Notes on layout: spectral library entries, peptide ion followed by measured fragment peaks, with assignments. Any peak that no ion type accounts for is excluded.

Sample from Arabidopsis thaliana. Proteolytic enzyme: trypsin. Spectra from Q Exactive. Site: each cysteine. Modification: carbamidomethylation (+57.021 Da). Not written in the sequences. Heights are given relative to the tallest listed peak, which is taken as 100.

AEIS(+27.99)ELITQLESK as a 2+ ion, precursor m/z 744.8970
[476.271, 19] [y4]
[558.234, 9] [b5]
[587.304, 12] [y5-NH3]
[604.327, 9] [y5]
[671.322, 9] [b6]
[705.379, 77] [y6]
[818.465, 57] [y7]
[931.549, 40] [y8]
[1060.582, 24] [y9]
[1157.594, 27] [y10-H2O]
[1175.619, 100] [y10]
[1288.686, 74] [y11]
Reliability: 0.90